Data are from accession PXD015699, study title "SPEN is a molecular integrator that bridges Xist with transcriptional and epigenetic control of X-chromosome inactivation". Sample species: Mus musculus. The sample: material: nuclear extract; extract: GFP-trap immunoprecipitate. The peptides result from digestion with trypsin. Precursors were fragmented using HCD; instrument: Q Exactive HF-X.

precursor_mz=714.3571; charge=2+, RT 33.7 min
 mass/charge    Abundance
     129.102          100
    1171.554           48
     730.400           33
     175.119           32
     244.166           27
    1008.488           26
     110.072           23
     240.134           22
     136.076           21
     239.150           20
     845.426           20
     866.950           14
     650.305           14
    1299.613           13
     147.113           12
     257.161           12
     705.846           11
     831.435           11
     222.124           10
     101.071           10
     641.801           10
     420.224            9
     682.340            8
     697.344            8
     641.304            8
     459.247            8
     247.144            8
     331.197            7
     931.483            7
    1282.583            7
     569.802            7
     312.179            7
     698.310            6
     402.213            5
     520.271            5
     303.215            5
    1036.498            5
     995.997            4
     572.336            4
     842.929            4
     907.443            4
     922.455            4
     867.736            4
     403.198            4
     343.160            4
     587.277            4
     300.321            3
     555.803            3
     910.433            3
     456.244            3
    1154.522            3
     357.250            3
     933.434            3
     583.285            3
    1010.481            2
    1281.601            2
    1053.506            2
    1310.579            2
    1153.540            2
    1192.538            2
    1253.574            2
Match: KQYYDGTIFHR
Confidence: 99%
Molecular formula: C66H94N18O18; Calculated mass: 1426.6993 Da; Error: +0.2 ppm; Matched intensity: 57%; Bonds covered: 9 of 10; From protein: RING-type E3 ubiquitin-protein ligase PPIL2 (Ppil2, Q9D787); Residues: 313-323; Observed mass: 1426.700 Da; Order taken from the database: G6-T7
Interpreted peaks: Q immonium = 101.071, H immonium = 110.072, Y immonium = 136.076, y1 = 175.119, b2-H2O = 239.150, b2-NH3 = 240.134, b2 = 257.161, y2 = 312.179, b3-H2O = 402.213, b3-NH3 = 403.198, b3 = 420.224, y3 = 459.247, y4 = 572.336, b4 = 583.285, y10-H2O^2 = 641.304, y10-NH3^2 = 641.801, y10^2 = 650.305, b5 = 698.310, p-NH3^2 = 705.846, y6 = 730.400, y7 = 845.426, y8 = 1008.488, y9-H2O = 1153.540, y9-NH3 = 1154.522, y9 = 1171.554, y10-H2O = 1281.601, y10-NH3 = 1282.583, y10 = 1299.613